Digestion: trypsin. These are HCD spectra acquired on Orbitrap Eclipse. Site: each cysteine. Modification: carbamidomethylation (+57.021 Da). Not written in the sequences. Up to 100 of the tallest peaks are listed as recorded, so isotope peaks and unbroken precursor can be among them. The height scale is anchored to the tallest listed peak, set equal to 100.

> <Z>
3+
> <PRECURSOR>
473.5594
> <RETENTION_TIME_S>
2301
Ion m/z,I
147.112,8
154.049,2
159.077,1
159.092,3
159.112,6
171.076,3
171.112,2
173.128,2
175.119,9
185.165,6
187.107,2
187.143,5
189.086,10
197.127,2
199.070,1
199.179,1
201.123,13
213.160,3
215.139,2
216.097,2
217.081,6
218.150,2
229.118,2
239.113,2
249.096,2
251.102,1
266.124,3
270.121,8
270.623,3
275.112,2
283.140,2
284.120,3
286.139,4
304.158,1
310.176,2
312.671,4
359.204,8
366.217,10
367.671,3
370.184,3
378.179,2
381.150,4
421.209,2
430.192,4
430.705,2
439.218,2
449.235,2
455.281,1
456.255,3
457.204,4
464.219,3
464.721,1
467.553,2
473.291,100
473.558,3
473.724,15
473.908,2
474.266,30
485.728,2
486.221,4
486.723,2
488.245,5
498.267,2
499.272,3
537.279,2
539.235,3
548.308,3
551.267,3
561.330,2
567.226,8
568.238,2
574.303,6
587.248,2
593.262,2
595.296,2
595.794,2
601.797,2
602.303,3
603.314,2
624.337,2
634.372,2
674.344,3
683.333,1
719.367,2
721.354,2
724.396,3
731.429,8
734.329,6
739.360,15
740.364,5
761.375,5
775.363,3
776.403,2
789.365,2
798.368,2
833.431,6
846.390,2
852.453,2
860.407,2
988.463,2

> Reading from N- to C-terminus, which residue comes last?
R, arginine.

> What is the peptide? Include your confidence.
SETLQADHFNTR
How sure: 0.99

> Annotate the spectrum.
175.119 -> y1 +R | 537.279 -> y4 +FNT | 674.344 -> y5 +H | 789.365 -> y6 +D | 860.407 -> y7 +A | 430.705 -> y7++ | 988.463 -> y8 +Q | 551.267 -> y9++ +L | 601.797 -> y10++ +T | 217.081 -> b2 +SE | 485.728 -> y8-H2O++ | 486.221 -> y8-NH3++ | 199.070 -> b2-H2O | 189.086 -> a2 | 467.553 -> parent-H2O+++ | 473.558 -> parent+++ | 486.723 -> y8-NH3++ 13C | 602.303 -> y10++ 13C